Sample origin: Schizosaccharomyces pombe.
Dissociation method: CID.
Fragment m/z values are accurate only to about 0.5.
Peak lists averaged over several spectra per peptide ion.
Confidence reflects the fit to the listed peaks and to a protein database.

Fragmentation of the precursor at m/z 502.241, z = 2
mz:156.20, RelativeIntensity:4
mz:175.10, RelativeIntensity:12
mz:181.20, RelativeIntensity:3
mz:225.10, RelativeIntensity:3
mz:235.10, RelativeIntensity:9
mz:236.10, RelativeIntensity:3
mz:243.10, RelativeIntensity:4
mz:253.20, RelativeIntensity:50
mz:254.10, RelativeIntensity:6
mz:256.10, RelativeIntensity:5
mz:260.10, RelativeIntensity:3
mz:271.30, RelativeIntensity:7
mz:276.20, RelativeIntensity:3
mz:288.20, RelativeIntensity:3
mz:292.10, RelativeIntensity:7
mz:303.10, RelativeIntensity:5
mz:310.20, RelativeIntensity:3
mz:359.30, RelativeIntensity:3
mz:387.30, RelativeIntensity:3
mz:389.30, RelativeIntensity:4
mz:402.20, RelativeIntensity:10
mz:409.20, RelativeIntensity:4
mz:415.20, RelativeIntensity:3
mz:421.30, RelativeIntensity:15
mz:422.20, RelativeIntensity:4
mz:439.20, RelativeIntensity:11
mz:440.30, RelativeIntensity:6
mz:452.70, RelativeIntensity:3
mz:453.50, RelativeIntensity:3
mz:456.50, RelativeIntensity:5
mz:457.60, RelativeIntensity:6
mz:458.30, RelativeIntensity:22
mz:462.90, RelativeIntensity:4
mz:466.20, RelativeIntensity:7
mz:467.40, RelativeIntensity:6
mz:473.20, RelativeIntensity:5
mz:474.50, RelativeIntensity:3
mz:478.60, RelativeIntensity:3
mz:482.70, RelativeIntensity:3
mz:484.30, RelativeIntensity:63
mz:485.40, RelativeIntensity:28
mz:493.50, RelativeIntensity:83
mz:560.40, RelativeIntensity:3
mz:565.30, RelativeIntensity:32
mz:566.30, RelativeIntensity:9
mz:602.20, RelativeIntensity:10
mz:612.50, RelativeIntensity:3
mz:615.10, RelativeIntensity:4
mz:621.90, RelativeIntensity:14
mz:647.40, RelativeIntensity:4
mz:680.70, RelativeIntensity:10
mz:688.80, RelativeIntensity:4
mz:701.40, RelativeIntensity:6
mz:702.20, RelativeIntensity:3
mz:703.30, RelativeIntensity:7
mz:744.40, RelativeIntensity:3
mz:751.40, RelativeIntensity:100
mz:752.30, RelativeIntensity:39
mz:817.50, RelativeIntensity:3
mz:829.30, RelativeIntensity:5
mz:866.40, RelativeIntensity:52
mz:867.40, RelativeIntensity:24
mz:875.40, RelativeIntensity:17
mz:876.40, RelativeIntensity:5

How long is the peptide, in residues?
The peptide has 7 residues.

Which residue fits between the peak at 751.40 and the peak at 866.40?
The observed gap, 115.00, agrees with the residue mass of aspartate (D), 115.03.

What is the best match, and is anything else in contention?
HDWYVQR
Assignment confidence: confident

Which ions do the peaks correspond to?
751.40,y5+
493.50,precursor-H2O++
866.40,y6+
253.20,b2+
752.30,y5+ isotope
565.30,y4+
867.40,y6+ isotope
421.30,b3-H2O+
175.10,y1+
439.20,b3+
402.20,y3+
602.20,b4+
235.10,b2-H2O+
566.30,y4+ isotope
701.40,b5+
829.30,b6+
303.10,y2+
422.20,b3-H2O+ isotope
225.10,a2+